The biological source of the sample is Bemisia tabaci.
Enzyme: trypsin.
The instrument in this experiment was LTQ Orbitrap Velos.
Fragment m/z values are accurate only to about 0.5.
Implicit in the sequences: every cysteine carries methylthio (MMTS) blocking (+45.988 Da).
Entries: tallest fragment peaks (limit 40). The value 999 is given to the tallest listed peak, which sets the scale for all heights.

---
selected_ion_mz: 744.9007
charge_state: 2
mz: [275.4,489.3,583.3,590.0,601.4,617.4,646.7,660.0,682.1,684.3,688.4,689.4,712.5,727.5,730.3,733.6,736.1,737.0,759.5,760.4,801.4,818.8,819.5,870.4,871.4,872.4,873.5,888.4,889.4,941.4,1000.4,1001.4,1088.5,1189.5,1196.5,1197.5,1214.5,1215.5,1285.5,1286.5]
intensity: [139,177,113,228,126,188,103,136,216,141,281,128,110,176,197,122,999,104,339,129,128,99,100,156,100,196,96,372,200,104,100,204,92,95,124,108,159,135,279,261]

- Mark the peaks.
  y3 at 275.4, y5 at 489.3, b6-H2O at 583.3, b6 at 601.4, y6 at 617.4, y13++ at 660.0, y7 at 688.4, y7 13C at 689.4, b7 at 730.3, precursor-H2O++ at 736.1, y8 at 759.5, y8 13C at 760.4, b8 at 801.4, y9-H2O at 870.4, y9-H2O 13C at 871.4, b9 at 872.4, b9 13C at 873.5, y9 at 888.4, y9 13C at 889.4, b10 at 1000.4, y10 at 1001.4, y11 at 1088.5, y12 at 1189.5, b12-H2O at 1196.5, b12-H2O 13C at 1197.5, b12 at 1214.5, b12 13C at 1215.5, b13 at 1285.5, b13 13C at 1286.5

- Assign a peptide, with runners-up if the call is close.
  AVETSLEAAQTLAGK
Assignment confidence: 0.99

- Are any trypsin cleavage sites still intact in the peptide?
  No site was missed.

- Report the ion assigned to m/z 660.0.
  The peak at m/z 660.0 belongs to y13++, i.e. the last 13 residues (ETSLEAAQTLAGK), charge 2+.